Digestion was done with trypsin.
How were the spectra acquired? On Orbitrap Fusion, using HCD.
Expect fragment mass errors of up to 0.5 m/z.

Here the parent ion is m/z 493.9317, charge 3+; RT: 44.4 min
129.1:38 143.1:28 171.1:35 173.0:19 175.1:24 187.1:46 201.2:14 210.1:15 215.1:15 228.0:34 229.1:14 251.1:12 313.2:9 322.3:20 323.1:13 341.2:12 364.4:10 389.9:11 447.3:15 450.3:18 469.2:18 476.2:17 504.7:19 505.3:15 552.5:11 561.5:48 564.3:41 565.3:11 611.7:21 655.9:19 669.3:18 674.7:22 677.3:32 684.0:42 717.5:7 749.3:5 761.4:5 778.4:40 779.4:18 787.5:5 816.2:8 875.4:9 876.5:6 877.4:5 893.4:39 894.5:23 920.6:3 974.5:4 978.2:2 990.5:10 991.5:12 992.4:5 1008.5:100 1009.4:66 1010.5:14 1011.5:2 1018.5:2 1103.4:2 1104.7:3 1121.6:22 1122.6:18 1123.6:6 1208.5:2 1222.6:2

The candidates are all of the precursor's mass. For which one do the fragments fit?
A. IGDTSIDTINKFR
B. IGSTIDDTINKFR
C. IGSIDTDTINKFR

Selected: B, IGSTIDDTINKFR.

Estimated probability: 0.99
Explained peaks: a2 = 143.1, b2 = 171.1, y1 = 175.1, y2 = 322.3, b4-H2O = 341.2, y6 2+ = 389.9, y7 2+ = 447.3, y3 = 450.3, y8 2+ = 504.7, y9-H2O 2+ = 552.5, y9 2+ = 561.5, y4 = 564.3, y4 13C = 565.3, y10 2+ = 611.7, y5 = 677.3, y12 2+ = 684.0, y6-NH3 = 761.4, y6 = 778.4, y6 13C = 779.4, y7-H2O = 875.4, y7-H2O 13C = 876.5, y7 = 893.4, y7 13C = 894.5, y8-H2O = 990.5, y8-NH3 = 991.5, y8-NH3 13C = 992.4, y8 = 1008.5, y8 13C = 1009.4, y9 = 1121.6, y9 13C = 1122.6, y10 = 1222.6